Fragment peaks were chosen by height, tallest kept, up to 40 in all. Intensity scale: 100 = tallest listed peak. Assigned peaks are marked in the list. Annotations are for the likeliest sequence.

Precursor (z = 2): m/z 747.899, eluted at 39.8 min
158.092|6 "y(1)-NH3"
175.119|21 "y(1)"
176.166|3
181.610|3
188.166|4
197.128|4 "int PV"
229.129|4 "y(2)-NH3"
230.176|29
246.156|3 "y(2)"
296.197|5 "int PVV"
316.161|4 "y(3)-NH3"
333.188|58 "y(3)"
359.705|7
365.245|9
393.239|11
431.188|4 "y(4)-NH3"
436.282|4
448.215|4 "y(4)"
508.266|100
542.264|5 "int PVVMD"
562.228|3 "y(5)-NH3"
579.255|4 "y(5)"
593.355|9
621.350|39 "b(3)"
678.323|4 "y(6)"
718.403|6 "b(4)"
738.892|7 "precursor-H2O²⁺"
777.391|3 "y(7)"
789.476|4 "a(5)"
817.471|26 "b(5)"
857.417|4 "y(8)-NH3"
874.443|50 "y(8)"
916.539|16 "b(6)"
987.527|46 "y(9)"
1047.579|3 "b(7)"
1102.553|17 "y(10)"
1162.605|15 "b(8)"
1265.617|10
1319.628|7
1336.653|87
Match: (+229.16)-YDIPVVMDSAR
Assignment confidence: firm, 99%
Modified residues: a TMT 6/10/11-plex tag on the N-terminus
Formula: C63[13C]4H108N15[15N]O20S
Monoisotopic mass: 1493.7751 Da
Explained intensity: 56%
Precursor neutral mass: 1493.783 Da
Order taken from the database: none

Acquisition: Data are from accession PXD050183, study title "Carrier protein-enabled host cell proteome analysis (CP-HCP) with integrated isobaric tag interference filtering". This sample is of Escherichia coli origin. Enzyme used for proteolysis: trypsin. Which instrument and fragmentation? Orbitrap Fusion and HCD.